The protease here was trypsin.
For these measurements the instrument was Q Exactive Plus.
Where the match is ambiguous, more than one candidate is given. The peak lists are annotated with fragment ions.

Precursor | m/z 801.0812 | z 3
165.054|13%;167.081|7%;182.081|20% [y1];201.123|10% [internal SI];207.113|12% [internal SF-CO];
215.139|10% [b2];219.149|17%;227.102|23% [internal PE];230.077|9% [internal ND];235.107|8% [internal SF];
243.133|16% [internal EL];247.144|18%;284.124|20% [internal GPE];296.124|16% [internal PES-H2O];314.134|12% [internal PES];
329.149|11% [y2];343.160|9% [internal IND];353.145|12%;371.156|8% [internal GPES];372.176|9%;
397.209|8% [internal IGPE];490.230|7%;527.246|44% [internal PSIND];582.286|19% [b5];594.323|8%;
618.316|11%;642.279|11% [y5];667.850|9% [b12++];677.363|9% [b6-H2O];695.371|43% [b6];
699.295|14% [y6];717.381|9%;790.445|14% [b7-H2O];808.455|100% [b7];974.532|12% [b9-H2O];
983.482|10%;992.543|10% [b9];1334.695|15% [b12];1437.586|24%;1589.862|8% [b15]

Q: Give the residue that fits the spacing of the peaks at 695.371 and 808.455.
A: Taking the difference yields 113.084, in agreement with leucine or isoleucine (L/I), residue mass 113.084.

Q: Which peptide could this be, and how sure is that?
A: TITHELLPSINDIAAIGPESFY
Match confidence: secure, 99%

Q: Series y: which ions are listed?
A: y1, y2, y5 and y6.